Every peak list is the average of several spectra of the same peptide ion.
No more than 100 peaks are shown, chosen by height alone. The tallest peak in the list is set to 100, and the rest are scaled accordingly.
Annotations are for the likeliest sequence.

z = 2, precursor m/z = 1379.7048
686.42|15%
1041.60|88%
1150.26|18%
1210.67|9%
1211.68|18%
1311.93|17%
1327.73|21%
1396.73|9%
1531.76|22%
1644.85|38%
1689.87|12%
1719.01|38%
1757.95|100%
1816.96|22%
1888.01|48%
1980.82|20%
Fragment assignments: 686.42 (y6), 1041.60 (y9 +VQQ), 1644.85 (y14), 1757.95 (y15 +I), 1327.73 (b11), 1816.96 (b15), 1150.26 (b19++), 1210.67 (b10-H2O), 1211.68 (b10-NH3), 1689.87 (a14)
Rank 1: (itraq4)-GRDTLGQEINVTC(cam)EVQQLLGNNR (strong)
Modified residues: an iTRAQ 4-plex tag on the N-terminus and carbamidomethylation on C13 | Explained intensity: 69% | Cleavages seen: 7 of 22 | Source protein: ATP synthase subunit beta, chloroplastic (atpB, P19366) | Protein positions: 51-73

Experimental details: The sample was taken from Arabidopsis thaliana. How were the ions fragmented? By CID. Fragment tolerance: 0.5 m/z.